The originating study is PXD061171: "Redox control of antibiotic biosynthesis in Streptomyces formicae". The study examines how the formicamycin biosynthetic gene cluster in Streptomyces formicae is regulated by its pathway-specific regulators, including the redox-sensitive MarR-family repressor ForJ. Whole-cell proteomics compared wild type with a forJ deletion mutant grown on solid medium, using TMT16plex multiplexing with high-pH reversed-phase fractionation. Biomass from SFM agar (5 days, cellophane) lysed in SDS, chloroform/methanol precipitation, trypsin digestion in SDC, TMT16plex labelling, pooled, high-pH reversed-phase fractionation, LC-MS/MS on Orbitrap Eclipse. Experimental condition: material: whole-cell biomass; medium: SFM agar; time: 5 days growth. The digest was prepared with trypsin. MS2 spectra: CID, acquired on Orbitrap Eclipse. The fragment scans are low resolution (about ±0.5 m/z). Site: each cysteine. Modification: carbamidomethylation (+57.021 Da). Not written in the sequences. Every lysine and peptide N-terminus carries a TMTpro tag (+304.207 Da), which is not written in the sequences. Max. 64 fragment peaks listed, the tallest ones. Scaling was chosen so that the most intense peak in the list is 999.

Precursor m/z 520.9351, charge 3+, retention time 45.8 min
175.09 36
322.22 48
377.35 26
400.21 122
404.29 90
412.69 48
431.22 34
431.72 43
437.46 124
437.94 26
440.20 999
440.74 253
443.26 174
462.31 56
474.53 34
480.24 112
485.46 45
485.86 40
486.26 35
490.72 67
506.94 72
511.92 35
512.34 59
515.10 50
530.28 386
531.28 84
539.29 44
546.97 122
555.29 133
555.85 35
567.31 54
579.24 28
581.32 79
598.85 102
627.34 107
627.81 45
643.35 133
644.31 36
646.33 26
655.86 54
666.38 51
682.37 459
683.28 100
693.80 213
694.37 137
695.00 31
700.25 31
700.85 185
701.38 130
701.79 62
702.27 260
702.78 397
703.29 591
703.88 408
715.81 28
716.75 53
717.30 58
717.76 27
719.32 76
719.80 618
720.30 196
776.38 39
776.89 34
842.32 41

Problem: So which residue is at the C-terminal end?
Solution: Arginine, symbol R.

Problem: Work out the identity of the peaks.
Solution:
175.09  y1+
400.21  y3+
404.29  b1+
440.20  y6++
567.31  b2+
579.24  y8++
581.32  b6++
682.37  b3+
683.28  b3+ iso1
693.80  b8++
719.32  y5+
842.32  b4+

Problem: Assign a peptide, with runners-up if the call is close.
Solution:
* VYDCYRPQR (prob. 99%)